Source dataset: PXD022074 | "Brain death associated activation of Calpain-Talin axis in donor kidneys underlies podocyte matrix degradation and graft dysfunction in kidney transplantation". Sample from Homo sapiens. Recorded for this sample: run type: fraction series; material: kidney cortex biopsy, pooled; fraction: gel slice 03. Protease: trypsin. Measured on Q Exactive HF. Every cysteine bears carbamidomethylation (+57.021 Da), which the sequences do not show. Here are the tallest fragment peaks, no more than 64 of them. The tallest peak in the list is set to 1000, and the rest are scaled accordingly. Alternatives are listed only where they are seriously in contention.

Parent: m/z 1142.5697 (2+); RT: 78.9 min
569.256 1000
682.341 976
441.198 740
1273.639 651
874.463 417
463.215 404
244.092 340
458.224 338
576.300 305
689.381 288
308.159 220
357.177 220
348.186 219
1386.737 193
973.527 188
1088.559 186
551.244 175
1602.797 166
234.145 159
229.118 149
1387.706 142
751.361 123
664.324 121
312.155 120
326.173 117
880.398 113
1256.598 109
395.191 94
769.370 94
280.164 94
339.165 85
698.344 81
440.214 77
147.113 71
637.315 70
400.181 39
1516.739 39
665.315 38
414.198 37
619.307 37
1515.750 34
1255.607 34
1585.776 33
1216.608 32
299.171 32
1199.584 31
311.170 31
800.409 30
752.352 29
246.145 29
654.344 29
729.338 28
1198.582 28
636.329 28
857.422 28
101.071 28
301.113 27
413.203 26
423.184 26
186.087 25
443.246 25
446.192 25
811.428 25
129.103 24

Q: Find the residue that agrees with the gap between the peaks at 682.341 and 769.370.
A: Gap: 87.029 | Match: serine (S) | Residue mass: 87.032

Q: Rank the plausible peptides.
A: [Gln->pyro-Glu]-QTLDQLSEIGQDVGQLLDNSK
Confidence in the match: 99%
Lower-ranked matches: none found

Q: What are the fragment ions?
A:
101.071: imm(Q)
129.103: y1-H2O
147.113: y1
186.087: internal-GQ
229.118: internal-LD
234.145: y2
244.092: internal-DQ
299.171: internal-IGQ
301.113: internal-GQD
308.159: b3-H2O
326.173: b3
348.186: y3
357.177: internal-LDQ
400.181: internal-GQDV
413.203: a4
414.198: internal-IGQD
423.184: b4-H2O
441.198: b4
446.192: y4-NH3
458.224: internal-TLDQ
463.215: y4
551.244: b5-H2O
569.256: b5
576.300: y5
637.315: y12++
654.344: a6
664.324: b6-H2O
665.315: b6-NH3
682.341: b6
689.381: y6
751.361: b7-H2O
752.352: b7-NH3
769.370: b7
800.409: y7-NH3
874.463: y8
880.398: b8-H2O
973.527: y9
1088.559: y10
1199.584: y11-NH3
1216.608: y11
1256.598: y12-NH3
1273.639: y12
1386.737: y13
1515.750: y14
1585.776: y15-NH3
1602.797: y15

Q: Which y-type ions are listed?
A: y1, y2, y3, y4, y5, y6, y8, y9, y10, y11, y12, y13, y14 and y15.